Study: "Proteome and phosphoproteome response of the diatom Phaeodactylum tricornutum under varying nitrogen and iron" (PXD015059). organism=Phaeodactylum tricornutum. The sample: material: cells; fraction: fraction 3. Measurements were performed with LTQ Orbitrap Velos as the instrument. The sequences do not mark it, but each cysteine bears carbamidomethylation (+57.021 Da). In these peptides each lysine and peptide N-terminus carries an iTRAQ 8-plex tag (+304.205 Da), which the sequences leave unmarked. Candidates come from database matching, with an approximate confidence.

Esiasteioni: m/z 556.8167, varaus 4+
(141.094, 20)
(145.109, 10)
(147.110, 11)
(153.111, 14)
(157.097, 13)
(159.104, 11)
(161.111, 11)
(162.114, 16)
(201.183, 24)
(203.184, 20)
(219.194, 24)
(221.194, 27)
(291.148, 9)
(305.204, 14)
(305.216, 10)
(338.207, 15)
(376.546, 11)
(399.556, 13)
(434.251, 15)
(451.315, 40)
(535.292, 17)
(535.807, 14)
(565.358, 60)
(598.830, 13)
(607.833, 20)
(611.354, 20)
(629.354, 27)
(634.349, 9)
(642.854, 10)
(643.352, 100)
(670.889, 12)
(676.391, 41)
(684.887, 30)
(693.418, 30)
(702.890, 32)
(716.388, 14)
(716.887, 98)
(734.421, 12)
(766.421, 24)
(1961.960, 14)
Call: EM[Oxidation]GKGSAFVQNK [near certain, 99%]
Formula: C76[13C]21H162N25[15N]3O28S | Precursor mass error: -3.3 ppm | Intensity explained: 51% | Cleavages seen: 8 of 11
Interpreted peaks: 451.315 [y1] | 565.358 [y2] | 693.418 [y3] | 434.251 [b1] | 535.807 [b4(2+)] | 607.833 [b6(2+)] | 643.352 [b7(2+)] | 716.887 [b8(2+)] | 766.421 [b9(2+)] | 676.391 [y3-NH3] | 598.830 [b6-H2O(2+)] | 634.349 [b7-H2O(2+)] | 305.216 [whole tag]